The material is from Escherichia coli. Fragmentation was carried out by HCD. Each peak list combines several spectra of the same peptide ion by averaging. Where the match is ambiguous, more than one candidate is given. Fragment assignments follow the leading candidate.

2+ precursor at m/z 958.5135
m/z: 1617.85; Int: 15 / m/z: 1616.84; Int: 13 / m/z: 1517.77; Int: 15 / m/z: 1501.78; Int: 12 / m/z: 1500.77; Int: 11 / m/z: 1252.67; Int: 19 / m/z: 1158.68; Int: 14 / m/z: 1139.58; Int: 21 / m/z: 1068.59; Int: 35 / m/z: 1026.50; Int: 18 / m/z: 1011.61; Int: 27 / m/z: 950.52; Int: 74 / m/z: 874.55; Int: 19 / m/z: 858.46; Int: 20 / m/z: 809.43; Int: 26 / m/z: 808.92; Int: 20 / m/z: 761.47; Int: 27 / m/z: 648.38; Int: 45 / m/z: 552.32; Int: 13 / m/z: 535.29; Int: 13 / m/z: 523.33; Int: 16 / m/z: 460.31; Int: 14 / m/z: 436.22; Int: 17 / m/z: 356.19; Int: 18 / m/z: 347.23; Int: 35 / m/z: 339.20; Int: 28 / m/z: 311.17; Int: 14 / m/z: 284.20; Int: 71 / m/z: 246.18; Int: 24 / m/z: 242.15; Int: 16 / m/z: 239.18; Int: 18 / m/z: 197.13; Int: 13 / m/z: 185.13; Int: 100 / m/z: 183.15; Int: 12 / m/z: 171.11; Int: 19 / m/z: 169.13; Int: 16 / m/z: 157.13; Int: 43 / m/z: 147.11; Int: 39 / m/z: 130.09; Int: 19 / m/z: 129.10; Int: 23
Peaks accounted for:
147.11,y1 +K
246.18,y2 +V
347.23,y3 +T
460.31,y4 +I
185.13,b2 +AL
284.20,b3 +V
1026.50,b9
1139.58,b10 +L
1252.67,b11 +I
129.10,y1-18
130.09,y1-17
157.13,a2
Ranking:
  ALVVDDEFHLIGM(+15.99)ITVK, leaning
  ALVVDDEFH(+15.99)LIGMITVK, doubtful